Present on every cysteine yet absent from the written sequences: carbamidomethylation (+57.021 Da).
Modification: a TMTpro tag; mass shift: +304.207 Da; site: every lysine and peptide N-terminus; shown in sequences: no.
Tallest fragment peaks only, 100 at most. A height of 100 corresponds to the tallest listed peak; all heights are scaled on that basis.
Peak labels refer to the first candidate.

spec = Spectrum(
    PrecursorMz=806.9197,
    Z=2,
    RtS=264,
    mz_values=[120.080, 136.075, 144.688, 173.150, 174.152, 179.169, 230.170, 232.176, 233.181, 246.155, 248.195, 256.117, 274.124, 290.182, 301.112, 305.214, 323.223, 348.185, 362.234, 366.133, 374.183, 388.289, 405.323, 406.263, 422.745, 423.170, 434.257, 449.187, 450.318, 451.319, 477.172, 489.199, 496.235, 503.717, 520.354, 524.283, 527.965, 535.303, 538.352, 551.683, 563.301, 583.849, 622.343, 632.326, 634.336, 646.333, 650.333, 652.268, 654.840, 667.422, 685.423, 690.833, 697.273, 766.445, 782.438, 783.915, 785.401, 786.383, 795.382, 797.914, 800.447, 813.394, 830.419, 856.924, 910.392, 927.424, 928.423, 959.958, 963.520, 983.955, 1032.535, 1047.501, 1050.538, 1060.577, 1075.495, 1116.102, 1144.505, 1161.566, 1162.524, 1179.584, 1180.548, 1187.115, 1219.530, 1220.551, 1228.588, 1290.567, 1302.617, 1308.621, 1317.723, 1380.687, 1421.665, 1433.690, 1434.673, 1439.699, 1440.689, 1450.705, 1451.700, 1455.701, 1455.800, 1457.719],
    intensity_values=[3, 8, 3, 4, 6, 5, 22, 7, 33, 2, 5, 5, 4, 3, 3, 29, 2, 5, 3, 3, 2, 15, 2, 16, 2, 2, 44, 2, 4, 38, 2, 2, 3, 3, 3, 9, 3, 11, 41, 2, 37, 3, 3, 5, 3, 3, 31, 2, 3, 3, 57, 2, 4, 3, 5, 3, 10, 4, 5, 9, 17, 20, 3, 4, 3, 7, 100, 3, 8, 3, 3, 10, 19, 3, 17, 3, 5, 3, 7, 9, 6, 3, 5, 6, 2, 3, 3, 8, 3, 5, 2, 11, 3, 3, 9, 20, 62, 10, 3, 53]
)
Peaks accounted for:
ion	m/z
y1 +K	451.319
y2 +S	538.352
y3 +F	685.423
y4 +D	800.447
y5 +Y	963.520
y6 +S	1050.538
y7 +E	1179.584
b1 +E	434.257
b2 +E	563.301
b3 +S	650.333
b4 +Y	813.394
b5 +D	928.423
b6 +F	1075.495
b7 +S	1162.524
y4-H2O	782.438
y6-H2O	1032.535
y7-H2O	1161.566
b3-H2O	632.326
b4-H2O	795.382
b7-H2O	1144.505
a1	406.263
a2	535.303
a3	622.343
a4	785.401
a6	1047.501
p-H2O(2+)	797.914
internal SYD	366.133
immonium F	120.080
immonium Y	136.075
tag ion	305.214
Call: EESYDFSK
Confidence: 0.99
Modified residues: only the fixed ones
Elemental formula: C60[13C]14H111N11[15N]4O24
Theoretical neutral mass: 1611.8277 Da
Cleavages seen: 7 of 7
Protein: Tight junction protein 2 (TJP2, Q9UDY2)
Taxon: Homo sapiens
Observed mass: 1611.825 Da

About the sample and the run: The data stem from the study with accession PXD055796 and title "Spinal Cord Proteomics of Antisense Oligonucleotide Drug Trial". The sample comes from Homo sapiens. Experimental condition: run type: fraction series; material: spinal cord tissue; extract: high-pH reversed-phase peptide fraction; fraction: 54. Digestion enzyme: trypsin. Instrument: Orbitrap Astral (fragmentation by HCD).